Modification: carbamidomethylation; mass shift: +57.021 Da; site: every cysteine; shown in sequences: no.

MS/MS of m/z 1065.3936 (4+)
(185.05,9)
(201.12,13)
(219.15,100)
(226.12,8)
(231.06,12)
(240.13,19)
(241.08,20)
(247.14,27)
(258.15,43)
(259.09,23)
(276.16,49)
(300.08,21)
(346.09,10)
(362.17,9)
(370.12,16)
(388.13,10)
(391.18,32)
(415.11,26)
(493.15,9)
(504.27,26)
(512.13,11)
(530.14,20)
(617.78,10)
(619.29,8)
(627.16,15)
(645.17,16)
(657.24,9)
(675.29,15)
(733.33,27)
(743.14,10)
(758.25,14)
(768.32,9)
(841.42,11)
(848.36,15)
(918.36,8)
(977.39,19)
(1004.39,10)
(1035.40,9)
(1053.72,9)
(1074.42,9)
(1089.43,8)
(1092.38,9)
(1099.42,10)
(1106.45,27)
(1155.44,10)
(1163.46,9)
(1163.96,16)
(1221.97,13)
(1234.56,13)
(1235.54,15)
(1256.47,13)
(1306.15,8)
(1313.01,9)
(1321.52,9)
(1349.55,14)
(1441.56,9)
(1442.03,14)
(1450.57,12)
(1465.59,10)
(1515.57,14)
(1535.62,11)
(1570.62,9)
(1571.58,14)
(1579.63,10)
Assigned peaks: y2 (276.16), y3 (391.18), y4 (504.27), y5 (619.29), y6 (733.33), y7 (848.36), y8 (977.39), y9 (1106.45), y10 (1234.56), y10^2+ (617.78), y11 (1349.55), y11^2+ (675.29), y13 (1535.62), y13^2+ (768.32), y19^2+ (1163.46), y21^2+ (1256.47), b2 (247.14), b3 (362.17), y2-H2O (258.15), y9-NH3 (1089.43), y24-NH3^2+ (1441.56), y26-NH3^2+ (1570.62), b9-H3PO4 (1004.39), a2 (219.15), internal DD (231.06), internal EE-H2O (241.08), internal EE (259.09), internal DDD (346.09), internal EEE-H2O (370.12), internal EEE (388.13), internal FDDD (493.15), y19^2+ isotope (1163.96)
First choice: VFDDDS(+79.97)DDIEEEEEADEKECEDADDKEEDNDIDEK, highly likely, 90%
PTMs: phosphorylation on S6
Formula: C165H245N40O88PS
Precursor mass error: +1.6 ppm
Cleavages seen: 15 of 34
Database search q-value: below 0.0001
Taxon: Mus musculus
Measured neutral mass: 4257.545 Da
Stretches of unproven order: V1-F2, D4-E14, A15-D16, E17-D22, A23-D24, E34-K35

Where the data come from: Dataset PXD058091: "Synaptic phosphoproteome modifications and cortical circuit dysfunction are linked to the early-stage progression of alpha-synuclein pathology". Biological source: Mus musculus. Sample conditions: strain: C57; material: sensorimotor cortex homogenate; treatment: alpha-synuclein preformed fibrils; time: 3 months post-injection; extract: phosphopeptide enrichment (PolyMAC). The protein sample was treated with trypsin for digestion. Instrument: Orbitrap Fusion Lumos; fragmentation: HCD.